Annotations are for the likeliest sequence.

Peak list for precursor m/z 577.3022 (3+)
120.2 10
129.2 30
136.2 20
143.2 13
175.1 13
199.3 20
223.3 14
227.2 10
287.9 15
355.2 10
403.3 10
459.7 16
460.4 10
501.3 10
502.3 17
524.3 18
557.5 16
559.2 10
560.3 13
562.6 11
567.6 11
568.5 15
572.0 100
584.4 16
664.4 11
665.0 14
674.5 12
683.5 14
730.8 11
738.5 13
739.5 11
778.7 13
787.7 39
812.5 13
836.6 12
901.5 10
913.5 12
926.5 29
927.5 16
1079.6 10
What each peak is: y1 = 175.1 | y3++ = 223.3 | y4++ = 287.9 | y7++ = 459.7 | y8++ = 524.3 | y13++ = 730.8 | y14++ = 787.7 | b6 = 584.4 | b7 = 683.5 | b8 = 812.5 | b9 = 926.5 | a1 = 129.2 | b14++ or y14-H2O++ = 778.7 | b9 M+1 = 927.5
Best hit: RLSGIGVENTEENRR
P(correct): 0.99
Modified residues: none | Theoretical neutral mass: 1728.8867 Da | Explained intensity: 38% | Backbone bonds with an ion: 9 of 14 | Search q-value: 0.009 | Taxon: Exaiptasia diaphana | Observed mass: 1728.885 Da | Residues whose order the peaks leave open: S3-G6, T10-E11, N13-R14

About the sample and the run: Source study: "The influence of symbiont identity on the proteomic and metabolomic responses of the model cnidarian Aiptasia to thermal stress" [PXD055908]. The material is from Exaiptasia diaphana. Experimental condition: material: host tissue fraction (symbionts removed). The digest was prepared with trypsin. These are HCD spectra acquired on Orbitrap Fusion Lumos. Fragments were measured at unit resolution, so match them within 0.5 m/z.